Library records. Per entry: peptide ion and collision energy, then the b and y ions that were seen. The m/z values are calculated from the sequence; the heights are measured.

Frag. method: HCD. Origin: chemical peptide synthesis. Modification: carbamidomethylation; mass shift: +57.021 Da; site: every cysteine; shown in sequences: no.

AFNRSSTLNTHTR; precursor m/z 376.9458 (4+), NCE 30
(175.119 39) y1;
(207.116 21) y3²⁺;
(219.113 9) b2;
(257.640 18) y4²⁺;
(276.167 47) y2;
(314.662 13) y5²⁺;
(371.204 10) y6²⁺;
(413.226 64) y3;
(421.728 5) y7²⁺;
(429.557 21) y11³⁺;
(478.580 15) y12³⁺;
(508.760 4) y9²⁺;
(514.273 61) y4;
(628.316 100) y5;
(643.832 8) y11²⁺;
(663.321 3) b6;
(717.366 4) y12²⁺;
(741.400 16) y6

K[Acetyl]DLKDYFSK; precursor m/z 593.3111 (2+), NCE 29
(147.113 73) y1;
(234.145 100) y2;
(286.140 87) b2;
(381.213 27) y3;
(399.224 48) b3;
(450.745 19) y7²⁺;
(508.258 13) y8²⁺;
(520.258 7) b8²⁺;
(527.319 5) b4;
(544.277 62) y4;
(642.346 59) b5;
(659.304 43) y5;
(787.398 45) y6;
(805.409 39) b6;
(900.483 76) y7;
(952.477 62) b7;
(1015.509 39) y8;
(1039.510 45) b8

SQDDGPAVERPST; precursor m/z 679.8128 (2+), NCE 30
(120.066 3) y1;
(207.098 2) y2;
(216.098 100) b2;
(304.150 24) y3;
(331.125 35) b3;
(428.730 20) y8²⁺;
(446.152 18) b4;
(457.241 8) y9²⁺;
(460.251 37) y4;
(503.173 6) b5;
(589.294 88) y5;
(688.362 53) y6;
(759.400 16) y7;
(770.332 4) b8;
(856.452 92) y8;
(913.474 100) y9;
(1028.501 49) y10;
(1055.475 21) b10;
(1143.528 100) y11

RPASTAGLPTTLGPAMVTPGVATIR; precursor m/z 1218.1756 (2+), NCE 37
(175.119 100) y1;
(288.203 19) y2;
(389.251 11) y3;
(412.230 11) b4;
(460.288 11) y4;
(513.278 7) b5;
(559.356 7) y5;
(612.341 7) b13²⁺;
(641.337 11) b7;
(660.867 7) b14²⁺;
(713.430 41) y7;
(754.421 52) b8;
(761.906 7) b16²⁺;
(814.478 15) y8;
(913.547 11) y9;
(1044.587 11) y10;
(1053.569 15) b11;
(1166.653 22) b12;
(1212.677 19) y12;
(1223.674 26) b13;
(1269.698 37) y13;
(1382.782 15) y14;
(1391.764 7) b15;
(1483.830 7) y15;
(1621.873 7) b17;
(1681.931 48) y17;
(1722.921 15) b18;
(1852.036 11) y19;
(1923.073 7) y20